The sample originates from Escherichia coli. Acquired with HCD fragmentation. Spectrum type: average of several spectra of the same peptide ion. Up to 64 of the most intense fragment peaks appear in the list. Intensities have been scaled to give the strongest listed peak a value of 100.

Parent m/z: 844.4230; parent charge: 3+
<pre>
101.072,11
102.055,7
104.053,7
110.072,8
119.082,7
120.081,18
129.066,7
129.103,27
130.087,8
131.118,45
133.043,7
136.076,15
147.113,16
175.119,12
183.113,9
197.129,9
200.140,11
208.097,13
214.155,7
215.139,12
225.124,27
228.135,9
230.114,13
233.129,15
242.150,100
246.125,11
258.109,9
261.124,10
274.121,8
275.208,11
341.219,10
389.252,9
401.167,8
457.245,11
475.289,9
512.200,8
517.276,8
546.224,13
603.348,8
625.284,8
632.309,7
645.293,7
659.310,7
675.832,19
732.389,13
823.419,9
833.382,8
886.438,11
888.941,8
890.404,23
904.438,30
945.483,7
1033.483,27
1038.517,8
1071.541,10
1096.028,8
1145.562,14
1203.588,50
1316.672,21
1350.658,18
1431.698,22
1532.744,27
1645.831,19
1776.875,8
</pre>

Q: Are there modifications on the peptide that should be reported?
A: No, nothing to report.

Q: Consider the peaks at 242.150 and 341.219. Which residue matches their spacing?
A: A residue mass of 99.068, that of valine (V), matches the observed gap of 99.069.

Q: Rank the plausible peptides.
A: IQVDGELMLTDLGLEGDEQAEKK
Assignment confidence: 99%

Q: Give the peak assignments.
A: 101.072 is imm Q, 102.055 is imm E, 104.053 is imm M, 129.103 is y1-H2O, 130.087 is y1-NH3, 147.113 is y1, 197.129 is int(LT-H2O), 200.140 is int(QV-CO), 214.155 is a2, 215.139 is int(LT), 225.124 is b2-NH3, 228.135 is int(QV), 230.114 is int(EQ-CO), 242.150 is b2, 258.109 is int(EQ), 275.208 is y2, 341.219 is b3, 401.167 is int(VDGE), 457.245 is int(QAEK), 475.289 is y4, 603.348 is y5, 625.284 is b6-NH3, 732.389 is y6, 823.419 is y15^2, 886.438 is b8, 888.941 is y16^2, 904.438 is y8, 945.483 is y17^2, 1033.483 is y9, 1038.517 is y19^2, 1096.028 is y20^2, 1145.562 is y21^2, 1203.588 is y11, 1316.672 is y12, 1431.698 is y13, 1532.744 is y14, 1645.831 is y15, 1776.875 is y16

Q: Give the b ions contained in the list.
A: b2, b3 and b8.

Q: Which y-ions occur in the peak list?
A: y1, y2, y4, y5, y6, y8, y9, y11, y12, y13, y14, y15, y16, y17, y19, y20 and y21.

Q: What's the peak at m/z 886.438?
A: m/z 886.438 is b8: the first 8 residues (IQVDGELM), charge 1+.